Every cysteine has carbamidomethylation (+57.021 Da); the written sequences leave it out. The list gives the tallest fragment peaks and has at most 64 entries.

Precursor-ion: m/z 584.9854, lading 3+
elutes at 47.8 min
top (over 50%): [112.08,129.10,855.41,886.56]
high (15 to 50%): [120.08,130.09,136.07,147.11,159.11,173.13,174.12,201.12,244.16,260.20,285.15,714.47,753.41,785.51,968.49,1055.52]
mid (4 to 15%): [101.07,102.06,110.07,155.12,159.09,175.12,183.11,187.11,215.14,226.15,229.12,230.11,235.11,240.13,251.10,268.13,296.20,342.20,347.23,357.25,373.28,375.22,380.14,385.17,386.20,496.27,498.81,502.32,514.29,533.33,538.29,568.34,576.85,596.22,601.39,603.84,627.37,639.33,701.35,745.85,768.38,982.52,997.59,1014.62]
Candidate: VSDSLIGVTQGYSVTVK (90%)
PTMs: none
Calculated monoisotopic mass: 1751.9305 Da
Bonds covered: 6 of 16
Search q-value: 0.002
Assigned peaks: 147.11 -> y1 | 347.23 -> y3 | 533.33 -> y5 | 753.41 -> y7 | 982.52 -> y9 | 187.11 -> b2 | 129.10 -> y1-H2O | 130.09 -> y1-NH3 | 215.14 -> y4-NH3++ | 159.11 -> a2 | 101.07 -> imm(Q) | 136.07 -> imm(Y)
Another precursor seems to contribute: LSISETYDLK, 2+, precursor 584.81. Ions: 201.12 -> b2 | 260.20 -> y2 | 375.22 -> y3 | 538.29 -> y4 | 639.33 -> y5 | 768.38 -> y6 | 855.41 -> y7 | 968.49 -> y8 | 1055.52 -> y9

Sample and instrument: Protease for the digest: trypsin. Instrument for these spectra: Q Exactive HF-X.